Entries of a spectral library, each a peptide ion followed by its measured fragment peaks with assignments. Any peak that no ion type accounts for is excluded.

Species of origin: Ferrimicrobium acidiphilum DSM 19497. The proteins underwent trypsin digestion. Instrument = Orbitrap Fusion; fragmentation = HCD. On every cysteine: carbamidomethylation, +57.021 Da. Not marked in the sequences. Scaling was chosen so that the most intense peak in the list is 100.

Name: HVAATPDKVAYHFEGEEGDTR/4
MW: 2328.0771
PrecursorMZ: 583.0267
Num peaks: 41
209.140 28 a2+
237.135 38 b2+
276.167 100 y2+
341.182 6 PDK internal
379.210 12 b4+
430.892 18 b12+++
448.216 17 y4+
462.247 15 b5-H2O+
480.256 37 b5+
520.225 8 y9++
522.931 17 b14+++
523.265 21 b14+++ iso1
546.591 8 y14+++
578.527 13 precursor-H2O++++
578.777 29 precursor-NH3++++
579.028 21 precursor-NH3++++ iso1
584.951 7 b16+++
585.287 11 b16+++ iso1
588.754 11 y10++
617.285 17 y16+++
645.838 19 b12++
670.286 7 y11++
685.317 36 b19+++
685.651 50 b19+++ iso1
692.337 29 b7+
698.328 31 y19+++
705.803 27 y12++
706.305 30 y6+
731.348 13 y20+++
731.686 19 y20+++ iso1
755.338 37 y13++
763.326 54 y7+
783.896 6 b14++
784.396 6 b14++ iso1
812.410 6 b15++
819.390 6 y14++
819.887 9 y14++ iso1
892.369 51 y8+
925.427 11 y16++
925.929 16 y16++ iso1
1039.437 24 y9+
ID confidence: near certain, 99%

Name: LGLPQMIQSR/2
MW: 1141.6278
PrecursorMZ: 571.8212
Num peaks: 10
171.113 6 b2+
226.119 16 PQ internal
262.151 5 y2+
390.213 6 y3+
421.715 15 y7-NH3++
430.228 100 y7++
503.296 10 y4+
634.337 37 y5+
762.397 21 y6+
859.450 97 y7+
ID confidence: near certain, 99%

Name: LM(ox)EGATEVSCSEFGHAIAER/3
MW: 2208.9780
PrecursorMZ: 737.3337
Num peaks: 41
175.119 3 y1+
197.129 5 b2-CH4SO+
261.127 18 b2+
277.086 5 M(ox)E internal
304.162 2 y2+
326.173 2 b3-CH4SO+
348.694 2 y6++
375.199 9 y3+
390.169 8 b3+
405.143 3 M(ox)EGA internal
447.192 3 b4+
450.739 2 y8++
454.228 2 b5-CH4SO+
488.282 6 y4+
490.234 3 a5+
518.226 4 b5+
559.321 9 y5+
638.796 4 y11++
682.309 24 y12++
696.378 7 y6+
699.640 19 y19+++
716.002 40 precursor-CH4SO+++
731.333 9 precursor-H2O+++
731.842 20 y13++
753.400 10 y7+
787.358 3 y14-H2O++
796.365 19 y14++
837.877 3 y15-H2O++
846.888 45 y15++
882.405 15 y16++
900.469 11 y8+
901.915 5 y17-H2O++
910.916 46 y17++
966.433 30 y18-H2O++
975.438 100 y18++
1029.510 6 y9+
1048.955 7 y19++
1116.551 11 y10+
1276.571 7 y11+
1363.604 23 y12+
1462.667 8 y13+
ID confidence: near certain, 99%